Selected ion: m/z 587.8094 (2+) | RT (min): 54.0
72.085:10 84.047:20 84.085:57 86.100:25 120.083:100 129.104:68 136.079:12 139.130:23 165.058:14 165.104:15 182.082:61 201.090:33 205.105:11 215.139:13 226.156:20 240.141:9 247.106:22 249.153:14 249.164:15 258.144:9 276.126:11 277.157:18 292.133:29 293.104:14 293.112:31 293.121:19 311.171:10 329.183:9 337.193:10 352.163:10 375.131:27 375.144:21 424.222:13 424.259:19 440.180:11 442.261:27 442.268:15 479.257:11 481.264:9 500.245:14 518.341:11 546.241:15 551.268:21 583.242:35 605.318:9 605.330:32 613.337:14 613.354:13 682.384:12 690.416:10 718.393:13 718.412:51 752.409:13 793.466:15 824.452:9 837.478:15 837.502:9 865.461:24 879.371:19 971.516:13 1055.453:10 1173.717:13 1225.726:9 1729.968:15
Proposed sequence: AEKLYLFQY
Estimated confidence: confident
Elemental formula: C58H83N11O15
Mass error: -2.4 ppm
Share of listed intensity explained: 33%
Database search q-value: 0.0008
Species: Homo sapiens
Measured neutral mass: 1173.604 Da
Order not shown by the fragments: A1-E2, F7-Q8
Matched peaks: 120.083 = immonium F, 182.082 = y1, 201.090 = b2, 292.133 = y2-H2O, 293.112 = y2-NH3, 311.171 = b3-H2O, 329.183 = b3, 424.222 = internal-YLF, 424.259 = b4-H2O, 440.180 = y3-NH3, 442.268 = b4, 479.257 = y7-NH3(2+), 605.330 = b5, 718.412 = b6

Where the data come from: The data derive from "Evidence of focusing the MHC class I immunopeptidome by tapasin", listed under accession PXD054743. This one is from Homo sapiens. Sample conditions: strain: LCL 721.220; material: B-lymphoblast cell line; genotype: HLA-B*44:02 with tapasin; extract: MHC class I immunoaffinity purified peptides, acid eluted; fraction: 8. Peptides analyzed as is, no protease digest. Measurements were performed with TripleTOF 5600 as the instrument.